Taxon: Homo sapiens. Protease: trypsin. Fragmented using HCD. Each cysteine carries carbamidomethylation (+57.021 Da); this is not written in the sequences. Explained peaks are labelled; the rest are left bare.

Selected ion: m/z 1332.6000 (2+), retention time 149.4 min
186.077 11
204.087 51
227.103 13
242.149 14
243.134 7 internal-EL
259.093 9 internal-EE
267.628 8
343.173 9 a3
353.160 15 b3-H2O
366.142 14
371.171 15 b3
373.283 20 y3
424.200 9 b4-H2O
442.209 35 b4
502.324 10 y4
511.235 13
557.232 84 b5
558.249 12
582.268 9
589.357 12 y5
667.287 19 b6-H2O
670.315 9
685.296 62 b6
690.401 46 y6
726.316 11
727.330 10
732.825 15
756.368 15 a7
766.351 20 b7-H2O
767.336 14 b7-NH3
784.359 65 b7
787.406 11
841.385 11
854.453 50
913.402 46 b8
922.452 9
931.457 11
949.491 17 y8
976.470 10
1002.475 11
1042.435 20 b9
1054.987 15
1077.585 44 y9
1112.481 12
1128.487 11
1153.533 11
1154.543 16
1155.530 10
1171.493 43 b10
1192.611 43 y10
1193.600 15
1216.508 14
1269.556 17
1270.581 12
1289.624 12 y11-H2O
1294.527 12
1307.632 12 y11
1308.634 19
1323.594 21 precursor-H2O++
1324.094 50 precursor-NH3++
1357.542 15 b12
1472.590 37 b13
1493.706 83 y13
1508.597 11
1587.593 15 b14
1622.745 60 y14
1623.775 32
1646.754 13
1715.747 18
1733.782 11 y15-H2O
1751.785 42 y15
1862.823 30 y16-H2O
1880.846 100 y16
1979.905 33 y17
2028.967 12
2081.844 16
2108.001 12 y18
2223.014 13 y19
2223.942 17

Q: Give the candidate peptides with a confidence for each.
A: PSWADQVEEEGEDDKCVTSELLK, secure, 99%